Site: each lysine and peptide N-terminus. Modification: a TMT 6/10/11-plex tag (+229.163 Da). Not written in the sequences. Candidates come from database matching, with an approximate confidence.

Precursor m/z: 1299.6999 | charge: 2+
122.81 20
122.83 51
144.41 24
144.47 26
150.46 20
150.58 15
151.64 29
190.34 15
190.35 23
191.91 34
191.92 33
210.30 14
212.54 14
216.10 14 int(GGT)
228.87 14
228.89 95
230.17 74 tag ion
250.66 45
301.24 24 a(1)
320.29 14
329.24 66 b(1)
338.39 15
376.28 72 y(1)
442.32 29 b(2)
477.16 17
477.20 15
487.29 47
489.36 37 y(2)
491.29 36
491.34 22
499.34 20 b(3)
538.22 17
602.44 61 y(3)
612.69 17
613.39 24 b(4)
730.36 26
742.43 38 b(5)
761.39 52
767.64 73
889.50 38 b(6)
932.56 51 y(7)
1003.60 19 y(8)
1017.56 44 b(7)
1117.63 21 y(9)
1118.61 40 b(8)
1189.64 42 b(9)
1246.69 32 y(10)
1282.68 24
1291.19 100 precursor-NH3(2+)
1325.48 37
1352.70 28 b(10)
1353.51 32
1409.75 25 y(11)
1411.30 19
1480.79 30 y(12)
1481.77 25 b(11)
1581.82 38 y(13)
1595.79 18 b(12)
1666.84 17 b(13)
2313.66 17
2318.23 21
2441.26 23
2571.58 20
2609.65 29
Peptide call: VLGNEFQTAYENAGGTDILK (99%)
Mods: only the fixed ones; Calculated monoisotopic mass: 2597.3743 Da; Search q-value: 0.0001; Order not fixed by the main ion series: G14-D17

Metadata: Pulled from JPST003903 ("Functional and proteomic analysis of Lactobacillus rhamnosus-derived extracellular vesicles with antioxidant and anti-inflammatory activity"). The sample derives from Lacticaseibacillus rhamnosus. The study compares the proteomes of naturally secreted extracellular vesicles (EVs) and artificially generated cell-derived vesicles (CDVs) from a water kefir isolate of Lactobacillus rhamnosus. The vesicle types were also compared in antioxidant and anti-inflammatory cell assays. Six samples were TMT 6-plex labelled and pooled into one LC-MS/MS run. Experimental condition: strain: BS-Pro-8 (KCTC 15876BP); material: bacterial vesicles (extracellular vesicles and cell-derived vesicles, pooled); method: TMT 6-plex, nano-LC C18, Orbitrap Exploris 480; tmt channels: extracellular vesicles and cell-derived vesicles. Digestion of the proteins employed trypsin. Which fragmentation method? HCD.